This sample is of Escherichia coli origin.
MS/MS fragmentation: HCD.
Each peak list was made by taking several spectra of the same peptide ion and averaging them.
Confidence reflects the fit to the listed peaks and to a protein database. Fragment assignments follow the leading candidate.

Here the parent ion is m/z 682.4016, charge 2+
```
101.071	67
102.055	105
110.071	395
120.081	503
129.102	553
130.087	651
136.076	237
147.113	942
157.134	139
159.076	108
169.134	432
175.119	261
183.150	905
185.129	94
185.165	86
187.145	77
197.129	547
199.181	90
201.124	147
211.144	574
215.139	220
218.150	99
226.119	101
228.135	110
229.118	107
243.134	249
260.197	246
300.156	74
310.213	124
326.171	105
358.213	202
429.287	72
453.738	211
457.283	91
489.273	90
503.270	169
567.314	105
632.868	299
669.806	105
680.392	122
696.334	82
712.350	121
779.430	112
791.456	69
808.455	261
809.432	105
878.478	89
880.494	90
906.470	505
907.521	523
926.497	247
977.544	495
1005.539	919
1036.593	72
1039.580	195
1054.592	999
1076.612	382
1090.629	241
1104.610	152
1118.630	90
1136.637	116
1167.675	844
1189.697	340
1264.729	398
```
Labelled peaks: 1054.59 = y9 | 147.11 = y1 | 1005.54 = b9 | 183.15 = internal PL-CO | 1167.68 = y10 | 130.09 = y1-NH3 | 211.14 = internal PL | 129.10 = y1-H2O | 197.13 = b2 | 907.52 = y8 | 120.08 = immonium F | 977.54 = a9 | 169.13 = a2 | 1264.73 = y11 | 1076.61 = a10 | 632.87 = y11++ | 808.46 = y7 | 260.20 = y2 | 358.21 = internal PLF | 1104.61 = b10 | 310.21 = b3 | 680.39 = y6 | 228.14 = internal VQ | 567.31 = y5 | 457.28 = b4 | 429.29 = a4 | 101.07 = immonium Q
Candidate: VPLFVQIGEVIK and a sodium ion in place of a proton (+21.982 Da), position not fixed by the fragments
Conf.: almost certain, 99%
Protein match: Elongation factor P (efp, P0A6N4)